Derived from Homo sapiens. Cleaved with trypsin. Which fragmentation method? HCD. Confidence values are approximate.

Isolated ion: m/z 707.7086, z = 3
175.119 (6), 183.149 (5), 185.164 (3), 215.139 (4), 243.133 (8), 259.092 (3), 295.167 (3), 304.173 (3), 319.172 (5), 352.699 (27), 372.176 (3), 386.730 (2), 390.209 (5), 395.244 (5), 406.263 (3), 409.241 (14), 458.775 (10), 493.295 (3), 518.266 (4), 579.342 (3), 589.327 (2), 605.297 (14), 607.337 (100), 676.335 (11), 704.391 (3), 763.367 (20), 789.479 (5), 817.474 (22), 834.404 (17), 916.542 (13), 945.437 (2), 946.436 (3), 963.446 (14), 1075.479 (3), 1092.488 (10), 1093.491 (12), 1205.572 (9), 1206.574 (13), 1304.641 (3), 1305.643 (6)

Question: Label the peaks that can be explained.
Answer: [(175.119, "y1+"), (319.172, "y3+"), (390.209, "y4+"), (518.266, "y5+"), (605.297, "y6+"), (676.335, "y7+"), (763.367, "y8+"), (834.404, "y9+"), (963.446, "y10+"), (1092.488, "y11+"), (1205.572, "y12+"), (1304.641, "y13+"), (406.263, "b1+"), (493.295, "b2+"), (607.337, "b3+"), (704.391, "b4+"), (817.474, "b5+"), (916.542, "b6+"), (945.437, "y10-H2O+"), (589.327, "b3-H2O+"), (579.342, "a3+"), (789.479, "a5+"), (215.139, "int LE-CO"), (243.133, "int LE"), (259.092, "int EE"), (372.176, "int LEE"), (1093.491, "y11+ isotope")]

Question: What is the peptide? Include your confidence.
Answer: [TMTpro]-TSNPLVLEEASASQAGSR, 99%